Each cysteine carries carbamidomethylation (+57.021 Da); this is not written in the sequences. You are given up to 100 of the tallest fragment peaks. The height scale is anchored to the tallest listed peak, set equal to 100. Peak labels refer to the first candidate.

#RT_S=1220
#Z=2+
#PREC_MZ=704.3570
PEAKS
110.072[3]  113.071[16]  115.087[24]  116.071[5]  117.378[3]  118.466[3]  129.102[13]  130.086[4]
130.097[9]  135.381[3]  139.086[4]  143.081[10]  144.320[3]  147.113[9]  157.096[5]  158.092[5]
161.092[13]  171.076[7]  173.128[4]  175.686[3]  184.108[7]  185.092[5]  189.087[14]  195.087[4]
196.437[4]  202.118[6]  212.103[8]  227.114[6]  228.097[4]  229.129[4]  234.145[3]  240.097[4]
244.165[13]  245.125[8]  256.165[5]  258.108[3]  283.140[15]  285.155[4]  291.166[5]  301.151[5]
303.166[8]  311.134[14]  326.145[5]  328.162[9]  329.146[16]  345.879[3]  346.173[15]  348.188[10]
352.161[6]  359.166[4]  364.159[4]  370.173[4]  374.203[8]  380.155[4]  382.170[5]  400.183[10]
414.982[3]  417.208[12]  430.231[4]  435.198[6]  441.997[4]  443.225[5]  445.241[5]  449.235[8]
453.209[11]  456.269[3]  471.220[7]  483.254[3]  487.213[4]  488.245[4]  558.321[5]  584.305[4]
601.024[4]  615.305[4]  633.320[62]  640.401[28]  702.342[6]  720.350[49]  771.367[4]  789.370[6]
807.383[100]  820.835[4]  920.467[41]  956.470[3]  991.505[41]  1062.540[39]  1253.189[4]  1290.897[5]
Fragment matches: 115.087 (int(AA-CO)), 129.102 (y1-H2O), 130.086 (y1-NH3), 143.081 (int(AA)), 147.113 (y1), 157.096 (int(SP-CO)), 161.092 (a2), 171.076 (b2-H2O), 185.092 (int(SP)), 189.087 (b2), 227.114 (int(SR[+0.9840]-H2O)), 229.129 (int(R[+0.9840]A)), 234.145 (y2), 245.125 (int(SR[+0.9840])), 256.165 (int(AAL)), 291.166 (y3), 328.162 (b3-H2O), 329.146 (b3-NH3), 346.173 (b3), 348.188 (y4), 400.183 (b4-NH3), 417.208 (b4), 449.235 (y5), 471.220 (b5-NH3), 487.213 (int(PSTGGS)), 488.245 (b5), 584.305 (b6-NH3), 615.305 (y7-H2O), 633.320 (y7), 702.342 (y8-H2O), 720.350 (y8), 789.370 (y9-H2O), 807.383 (y9), 920.467 (y10), 991.505 (y11), 1062.540 (y12)
Shortlist:
#1 TSR[+0.9840]AALSSPSTGGSK (prob. 0.90)
Molecular formula: C56H98N18O24; Matched intensity: 66%; Backbone bonds with an ion: 12 of 14; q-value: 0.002; Protein: Connector enhancer of kinase suppressor of Ras 1 (cnksr1, A0A671VAN0); Residues: 629-643; Organism: Sparus aurata

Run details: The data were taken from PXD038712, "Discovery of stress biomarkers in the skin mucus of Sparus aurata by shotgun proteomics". Sample from Sparus aurata. The peptides come from proteins digested with trypsin. The instrument used was Q Exactive.